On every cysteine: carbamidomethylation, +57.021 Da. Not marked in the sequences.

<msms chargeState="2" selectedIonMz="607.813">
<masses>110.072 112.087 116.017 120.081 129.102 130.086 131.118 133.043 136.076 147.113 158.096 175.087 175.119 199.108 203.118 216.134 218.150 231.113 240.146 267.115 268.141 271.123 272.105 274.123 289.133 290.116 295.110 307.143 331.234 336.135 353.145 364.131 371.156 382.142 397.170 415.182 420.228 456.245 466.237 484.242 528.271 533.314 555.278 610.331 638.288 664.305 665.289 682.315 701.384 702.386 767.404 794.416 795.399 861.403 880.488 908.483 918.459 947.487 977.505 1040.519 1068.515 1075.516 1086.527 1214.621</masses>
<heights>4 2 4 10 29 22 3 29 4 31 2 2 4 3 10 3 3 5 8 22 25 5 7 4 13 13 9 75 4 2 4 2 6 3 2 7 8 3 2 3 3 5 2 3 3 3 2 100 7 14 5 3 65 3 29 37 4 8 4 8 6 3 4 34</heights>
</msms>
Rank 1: (pyro)-QRPTTDIICK
Confidence in the match: almost certain
Also possible: none in contention
PTMs: cyclisation to pyroglutamate on the N-terminus; Theoretical neutral mass: 1213.6125 Da; Explained intensity: 77%; Backbone bonds with an ion: 6 of 9; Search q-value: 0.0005; Order not shown by the fragments: Q1-R2, P3-T4, T5-D6
Labelled peaks:
ion	m/z
y1 +K	147.113
y2 +C	307.143
y3 +I	420.228
y4 +I	533.314
y8	947.487
b2 +(pyro)-QR	268.141
b4 +PT	466.237
b6 +TD	682.315
b7 +I	795.399
b8 +I	908.483
b9 +C	1068.515
y1-H2O	129.102
y1-NH3	130.086
y2-H2O	289.133
y2-NH3	290.116
b6-H2O	664.305
b6-NH3	665.289
a2	240.146
a7	767.404
a8	880.488
a9	1040.519
parent	1214.621
internal-PT	199.108
internal-IC	274.123
internal-PTTD	415.182
internal-PTTDI	528.271
imm(R-NH3)	112.087
imm(C(cam))	133.043

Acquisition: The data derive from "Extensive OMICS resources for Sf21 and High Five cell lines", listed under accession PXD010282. The study's record names Spodoptera frugiperda and Trichoplusia ni. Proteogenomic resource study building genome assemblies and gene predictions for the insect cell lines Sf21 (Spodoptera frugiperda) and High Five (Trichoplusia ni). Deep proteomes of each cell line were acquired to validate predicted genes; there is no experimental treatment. Conditions of this sample: strain: Sf21; material: cells; extract: tryptic peptides, high pH reversed-phase prefractionated; method: MaxQuant Andromeda peak list, HCD FTMS. Enzyme used for proteolysis: trypsin. These are deconvoluted peaks, so an ion of higher charge, the precursor included, can appear at its 1+ m/z.